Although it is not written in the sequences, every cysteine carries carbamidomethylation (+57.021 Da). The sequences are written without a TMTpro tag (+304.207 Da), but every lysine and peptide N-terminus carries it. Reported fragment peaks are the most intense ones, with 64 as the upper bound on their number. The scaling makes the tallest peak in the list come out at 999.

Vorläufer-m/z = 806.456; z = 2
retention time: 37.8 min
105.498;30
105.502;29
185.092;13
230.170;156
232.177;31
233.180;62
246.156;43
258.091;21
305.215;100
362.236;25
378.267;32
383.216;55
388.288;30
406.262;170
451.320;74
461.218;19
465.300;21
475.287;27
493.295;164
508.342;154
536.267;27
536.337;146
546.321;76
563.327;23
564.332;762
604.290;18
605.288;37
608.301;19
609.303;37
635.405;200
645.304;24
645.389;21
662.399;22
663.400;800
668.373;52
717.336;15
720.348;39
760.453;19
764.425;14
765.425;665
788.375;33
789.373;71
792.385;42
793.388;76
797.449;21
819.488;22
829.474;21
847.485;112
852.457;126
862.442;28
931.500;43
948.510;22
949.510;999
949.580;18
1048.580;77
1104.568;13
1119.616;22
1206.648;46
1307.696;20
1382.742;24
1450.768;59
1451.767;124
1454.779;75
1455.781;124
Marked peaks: 451.320 = y1 +K, 508.342 = y2 +G, 668.373 = y3 +C, 765.425 = y4 +P, 852.457 = y5 +S, 949.510 = y6 +P, 1048.580 = y7 +V, 1119.616 = y8 +A, 1206.648 = y9 +S, 406.262 = b1 +T, 493.295 = b2 +S, 564.332 = b3 +A, 663.400 = b4 +V, 760.453 = b5 +P, 847.485 = b6 +S, 1104.568 = b8 +PC, 931.500 = y6-H2O, 475.287 = b2-H2O, 546.321 = b3-H2O, 645.389 = b4-H2O, 829.474 = b6-H2O, 378.267 = a1, 465.300 = a2, 536.337 = a3, 635.405 = a4, 819.488 = a6, 797.449 = precursor-H2O(2+), 185.092 = int PS, 258.091 = int PC, 305.215 = intact tag
Assignment: TSAVPSPCGK
Match confidence: high, 99%
Explained intensity: 77%
Backbone bonds with an ion: 9 of 9
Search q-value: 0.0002
Protein: Very long-chain specific acyl-CoA dehydrogenase, mitochondrial (ACADVL, P49748)
Position in protein: 230-239
Species: Homo sapiens
Observed mass: 1610.897 Da
Residues the ladder does not order: none

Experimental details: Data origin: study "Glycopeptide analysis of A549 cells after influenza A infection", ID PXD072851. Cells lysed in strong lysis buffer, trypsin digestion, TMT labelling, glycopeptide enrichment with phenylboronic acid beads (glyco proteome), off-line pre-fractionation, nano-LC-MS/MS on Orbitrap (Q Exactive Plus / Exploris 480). Recorded for this sample: organism: Homo sapiens; influenza A virus; strain: A549; material: cells; fraction: F13. Cleavage enzyme: trypsin. Frag. method: HCD.